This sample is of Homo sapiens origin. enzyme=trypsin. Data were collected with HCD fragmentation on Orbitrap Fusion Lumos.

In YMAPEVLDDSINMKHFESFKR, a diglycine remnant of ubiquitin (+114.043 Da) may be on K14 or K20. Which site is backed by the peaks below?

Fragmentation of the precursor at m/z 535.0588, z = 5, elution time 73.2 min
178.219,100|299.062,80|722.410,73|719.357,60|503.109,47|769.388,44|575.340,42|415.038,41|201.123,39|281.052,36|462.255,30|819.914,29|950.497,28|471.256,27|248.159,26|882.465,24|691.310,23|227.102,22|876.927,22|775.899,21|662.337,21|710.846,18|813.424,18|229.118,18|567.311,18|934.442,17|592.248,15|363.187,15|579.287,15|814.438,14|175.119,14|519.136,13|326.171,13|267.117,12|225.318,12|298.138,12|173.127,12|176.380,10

Site assignment: K14 (YMAPEVLDDSINMK[GG]HFESFKR). The evidence from y6 at 813.424 and y7 at 950.497 fits K14 and not K20.

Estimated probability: 99%
Fragment annotation: 175.119 is y1; 813.424 is y6; 950.497 is y7; 662.337 is y9 2+; 719.357 is y10 2+; 775.899 is y11 2+; 876.927 is y13 2+; 934.442 is y14 2+; 769.388 is y18 3+; 592.248 is b5; 691.310 is b6; 710.846 is y10-NH3 2+; 267.117 is a2; 298.138 is int. APE; 326.171 is int. PEV